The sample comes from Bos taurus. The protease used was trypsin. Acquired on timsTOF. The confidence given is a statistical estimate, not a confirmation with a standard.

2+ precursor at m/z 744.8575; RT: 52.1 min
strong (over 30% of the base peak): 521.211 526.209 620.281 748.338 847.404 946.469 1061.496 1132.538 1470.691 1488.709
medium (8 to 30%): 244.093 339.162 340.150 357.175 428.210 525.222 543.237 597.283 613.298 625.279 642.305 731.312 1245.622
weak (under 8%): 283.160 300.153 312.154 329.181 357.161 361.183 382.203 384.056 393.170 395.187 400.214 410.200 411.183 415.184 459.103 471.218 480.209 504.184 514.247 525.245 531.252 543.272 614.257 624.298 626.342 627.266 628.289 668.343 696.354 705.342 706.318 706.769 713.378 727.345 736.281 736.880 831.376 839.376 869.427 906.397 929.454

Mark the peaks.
{"244.09": "b2", "300.15": "int DLA", "329.18": "a3", "339.16": "b3-H2O", "340.15": "b3-NH3", "357.18": "b3", "361.18": "y3", "410.20": "b4-H2O", "411.18": "b4-NH3", "415.18": "int DLAD", "428.21": "b4", "504.18": "y4-NH3", "521.21": "y4", "525.22": "b5-H2O", "526.21": "b5-NH3", "531.25": "y9(2+)", "543.24": "b5", "620.28": "y5", "624.30": "b6-H2O", "625.28": "b6-NH3", "642.31": "b6", "731.31": "y6-NH3", "748.34": "y6", "847.40": "y7", "869.43": "b8", "929.45": "y8-NH3", "946.47": "y8", "1061.50": "y9", "1132.54": "y10", "1245.62": "y11", "1488.71": "precursor"}

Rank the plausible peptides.
QDLADVVQVC[+57.0215]EGR (confidence 99%)

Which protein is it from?
Cytoplasmic dynein 1 heavy chain 1 (DYNC1H1, E1BDX8), residues 4454 to 4466.